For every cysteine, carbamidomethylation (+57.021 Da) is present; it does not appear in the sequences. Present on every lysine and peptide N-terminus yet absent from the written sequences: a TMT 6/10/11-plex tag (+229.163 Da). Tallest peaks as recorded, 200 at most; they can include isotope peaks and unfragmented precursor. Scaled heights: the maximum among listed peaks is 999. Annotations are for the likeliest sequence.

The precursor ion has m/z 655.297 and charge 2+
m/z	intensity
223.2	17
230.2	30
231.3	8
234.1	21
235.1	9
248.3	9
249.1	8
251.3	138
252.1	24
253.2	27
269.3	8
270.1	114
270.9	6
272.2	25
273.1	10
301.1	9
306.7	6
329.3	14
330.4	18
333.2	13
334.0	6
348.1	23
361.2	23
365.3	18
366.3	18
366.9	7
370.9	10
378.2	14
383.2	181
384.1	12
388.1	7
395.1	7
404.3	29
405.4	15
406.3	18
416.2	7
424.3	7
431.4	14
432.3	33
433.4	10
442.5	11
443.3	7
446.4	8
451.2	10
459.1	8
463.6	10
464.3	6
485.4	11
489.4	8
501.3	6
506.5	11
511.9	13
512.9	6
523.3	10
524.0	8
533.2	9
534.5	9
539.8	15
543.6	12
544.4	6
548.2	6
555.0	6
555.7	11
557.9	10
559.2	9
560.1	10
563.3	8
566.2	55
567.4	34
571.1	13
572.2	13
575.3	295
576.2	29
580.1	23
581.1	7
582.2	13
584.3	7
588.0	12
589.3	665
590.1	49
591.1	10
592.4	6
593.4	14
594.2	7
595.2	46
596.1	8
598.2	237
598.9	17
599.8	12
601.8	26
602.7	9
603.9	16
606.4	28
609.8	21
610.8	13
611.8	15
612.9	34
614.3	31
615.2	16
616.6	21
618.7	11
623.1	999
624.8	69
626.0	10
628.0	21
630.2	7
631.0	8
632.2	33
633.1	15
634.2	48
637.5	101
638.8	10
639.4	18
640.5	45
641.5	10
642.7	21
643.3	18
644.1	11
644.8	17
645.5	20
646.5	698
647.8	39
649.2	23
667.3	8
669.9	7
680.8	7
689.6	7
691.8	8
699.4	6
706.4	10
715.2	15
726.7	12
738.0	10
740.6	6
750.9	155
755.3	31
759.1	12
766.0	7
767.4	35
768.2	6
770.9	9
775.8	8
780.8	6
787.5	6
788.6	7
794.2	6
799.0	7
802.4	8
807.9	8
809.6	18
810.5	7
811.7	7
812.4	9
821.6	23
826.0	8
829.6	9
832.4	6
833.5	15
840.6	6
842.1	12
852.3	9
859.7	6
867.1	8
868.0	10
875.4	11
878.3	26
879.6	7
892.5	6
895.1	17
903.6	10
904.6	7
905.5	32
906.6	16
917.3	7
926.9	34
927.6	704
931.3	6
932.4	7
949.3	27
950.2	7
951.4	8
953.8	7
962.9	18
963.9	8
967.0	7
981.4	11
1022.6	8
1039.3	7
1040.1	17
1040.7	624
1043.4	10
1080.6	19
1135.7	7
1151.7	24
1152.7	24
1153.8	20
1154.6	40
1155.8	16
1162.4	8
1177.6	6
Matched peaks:
253.2  y2-NH3+
270.1  y2+
361.2  b1+
383.2  y3+
384.1  y3+ isotope
404.3  a2+
432.3  b2+
433.4  b2+ isotope
589.3  b8++
595.2  b3+
596.1  b3+ isotope
646.5  p-H2O++
755.3  b4+
878.3  y7+
927.6  b6+
949.3  y8+
950.2  y8+ isotope
1040.7  b7+
Proposed peptide: MAYCGDLHN
Posterior probability: 99%
Modified residues: only the fixed ones
Bonds covered: 7 of 8
Protein match: ornithine carbamoyltransferase (PAPYR_1385, A0ABQ8UXT3)
Location: 151-159
Organism: Paratrimastix pyriformis
Specificity: one end was not made by the enzyme
Stretches of unproven order: G5-D6

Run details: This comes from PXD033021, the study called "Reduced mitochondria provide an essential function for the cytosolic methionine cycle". The sample was obtained from Paratrimastix pyriformis. Sample details: material: cells; tmt channels: differential centrifugation subcellular fractions (LOPIT). Cleaved with trypsin. Note that the data were acquired on Orbitrap Fusion with CID fragmentation. MS2 resolution: low (0.5 m/z tolerance).